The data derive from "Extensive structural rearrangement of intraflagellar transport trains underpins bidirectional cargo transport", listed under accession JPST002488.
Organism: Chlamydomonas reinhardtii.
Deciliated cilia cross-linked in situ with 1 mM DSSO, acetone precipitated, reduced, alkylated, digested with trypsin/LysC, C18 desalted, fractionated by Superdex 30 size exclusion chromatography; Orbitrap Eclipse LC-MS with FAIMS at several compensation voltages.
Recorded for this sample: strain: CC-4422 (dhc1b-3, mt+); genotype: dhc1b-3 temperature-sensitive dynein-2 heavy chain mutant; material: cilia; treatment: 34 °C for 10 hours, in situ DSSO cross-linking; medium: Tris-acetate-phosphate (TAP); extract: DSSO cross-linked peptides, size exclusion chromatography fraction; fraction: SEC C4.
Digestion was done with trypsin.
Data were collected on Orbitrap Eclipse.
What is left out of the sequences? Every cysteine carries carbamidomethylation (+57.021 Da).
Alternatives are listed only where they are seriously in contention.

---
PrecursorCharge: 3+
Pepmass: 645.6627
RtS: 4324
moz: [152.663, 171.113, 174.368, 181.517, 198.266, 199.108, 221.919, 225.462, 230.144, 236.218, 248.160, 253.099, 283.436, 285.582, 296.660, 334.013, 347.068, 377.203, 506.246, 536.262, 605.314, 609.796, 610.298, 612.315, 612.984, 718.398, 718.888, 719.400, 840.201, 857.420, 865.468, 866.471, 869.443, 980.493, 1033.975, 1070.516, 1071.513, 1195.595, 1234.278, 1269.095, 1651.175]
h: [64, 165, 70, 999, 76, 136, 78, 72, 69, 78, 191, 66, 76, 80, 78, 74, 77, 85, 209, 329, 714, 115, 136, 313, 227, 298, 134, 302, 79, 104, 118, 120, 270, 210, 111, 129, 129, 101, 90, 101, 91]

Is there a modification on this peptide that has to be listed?
None.

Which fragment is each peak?
248.16: y2 +TK, 377.20: y3 +E, 506.25: y4 +E, 605.31: y5 +V, 718.40: y6 +L, 865.47: y7 +F, 980.49: y8 +D, 199.11: b2 +TP, 1070.52: b9, 610.30: b5-H2O, 171.11: a2, 866.47: y7 isotope, 1071.51: b9 isotope

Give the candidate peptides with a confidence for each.
- TPWDKIDVDFLVEETK (very strong)

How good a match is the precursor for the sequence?
Calc. m/z 645.6630, error -0.5 ppm.